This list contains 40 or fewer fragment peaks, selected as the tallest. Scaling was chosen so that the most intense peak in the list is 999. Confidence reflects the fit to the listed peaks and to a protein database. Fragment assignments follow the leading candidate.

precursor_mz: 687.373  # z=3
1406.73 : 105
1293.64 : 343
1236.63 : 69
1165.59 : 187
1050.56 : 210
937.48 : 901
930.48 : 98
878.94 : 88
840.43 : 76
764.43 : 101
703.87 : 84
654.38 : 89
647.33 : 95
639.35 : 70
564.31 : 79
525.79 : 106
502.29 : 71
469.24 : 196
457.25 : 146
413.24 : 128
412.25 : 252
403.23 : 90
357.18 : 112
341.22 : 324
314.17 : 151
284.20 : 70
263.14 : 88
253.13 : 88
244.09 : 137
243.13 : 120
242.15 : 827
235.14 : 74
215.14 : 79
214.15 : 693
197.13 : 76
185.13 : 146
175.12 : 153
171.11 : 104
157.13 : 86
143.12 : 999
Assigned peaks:
175.12,y1 +R
403.23,y3 +ID
502.29,y4 +V
639.35,y5 +H
840.43,y7 +SN
937.48,y8 +P
469.24,y8²⁺
1050.56,y9 +L
525.79,y9²⁺
1165.59,y10 +D
1236.63,y11 +A
1293.64,y12 +G
647.33,y12²⁺
1406.73,y13 +I
703.87,y13²⁺
171.11,b1 +(+57.02)-I
242.15,b2 +A
341.22,b3 +V
412.25,b4 +A
654.38,b6 +LE
143.12,a1
214.15,a2
157.13,internal AL-CO
185.13,internal AL
215.14,internal LE-CO
243.13,internal LE
244.09,internal GAD
284.20,internal VAL
314.17,internal ALE
357.18,internal IGAD
413.24,internal VALE
Match: (+57.02)-IAVALEIGADLPSNHVIDR
How sure: probable, 90%
Share of listed intensity explained: 89% | Cleavages seen: 15 of 18 | From protein: Protein arginine N-methyltransferase 5 (PRMT5, O14744) | Protein positions: 202-220 | Species: Homo sapiens | Precursor neutral mass: 2059.097 Da

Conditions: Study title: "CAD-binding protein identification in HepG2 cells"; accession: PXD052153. Taxonomy: Homo sapiens. The sample: strain: HepG2; material: cell lysate; genotype: stable expression of FLAG-tagged CAD; treatment: pull-down with bait FLAG-CAD; extract: anti-FLAG M2 affinity purification, on-bead tryptic digest. The digestion used trypsin. MS2 spectra: HCD, acquired on Q Exactive.